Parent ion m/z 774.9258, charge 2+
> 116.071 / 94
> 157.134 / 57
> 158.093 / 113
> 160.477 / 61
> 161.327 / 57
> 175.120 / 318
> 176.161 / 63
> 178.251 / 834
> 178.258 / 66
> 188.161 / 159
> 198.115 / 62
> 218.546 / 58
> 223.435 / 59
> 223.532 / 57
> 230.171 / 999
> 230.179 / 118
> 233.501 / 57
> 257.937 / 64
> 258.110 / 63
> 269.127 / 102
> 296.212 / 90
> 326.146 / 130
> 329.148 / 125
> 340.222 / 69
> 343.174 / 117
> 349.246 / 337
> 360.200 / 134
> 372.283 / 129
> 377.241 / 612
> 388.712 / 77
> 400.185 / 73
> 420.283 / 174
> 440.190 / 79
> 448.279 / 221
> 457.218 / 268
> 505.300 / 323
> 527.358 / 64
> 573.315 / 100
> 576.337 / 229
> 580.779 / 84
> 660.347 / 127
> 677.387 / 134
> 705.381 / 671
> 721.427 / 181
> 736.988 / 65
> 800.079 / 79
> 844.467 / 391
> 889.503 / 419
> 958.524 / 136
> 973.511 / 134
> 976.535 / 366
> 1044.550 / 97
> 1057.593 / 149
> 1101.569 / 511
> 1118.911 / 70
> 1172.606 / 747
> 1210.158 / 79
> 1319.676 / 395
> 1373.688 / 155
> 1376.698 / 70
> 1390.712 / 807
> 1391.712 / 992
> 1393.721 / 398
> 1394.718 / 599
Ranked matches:
* (+229.16)-FAGAEAISVNGQR, probability 99%
Modifications: a TMT 6/10/11-plex tag on the N-terminus
Intensity explained: 55%
Bonds covered: 9 of 12
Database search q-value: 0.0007
Protein match: DUF881 domain-containing protein (Dhaf_0148, B8FZD3)
Protein positions: 135-147
Neutral mass: 1547.837 Da
Assigned peaks:
158.09 y1-NH3
175.12 y1
230.17 cleaved tag
258.11 GAE internal
329.15 AGAE internal
343.17 y3-NH3
349.25 a1
360.20 y3
377.24 b1
420.28 a2
448.28 b2
457.22 y4-NH3
505.30 b3
573.32 y5
576.34 b4
660.35 y6
677.39 a5
705.38 b5
844.47 y8
889.50 b7
958.52 b8-H2O
973.51 y9
976.54 b8
1044.55 y10
1057.59 b9-H2O
1101.57 y11
1172.61 y12

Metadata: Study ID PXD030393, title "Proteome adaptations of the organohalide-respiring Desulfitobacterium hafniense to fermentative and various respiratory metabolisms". Biological source: Desulfitobacterium hafniense DCB-2. Experimental condition: strain: DCB-2; material: cells; extract: OFF-Gel peptide fraction; fraction: 08. Digestion: trypsin. Instrument = Orbitrap Fusion Lumos; fragmentation = HCD.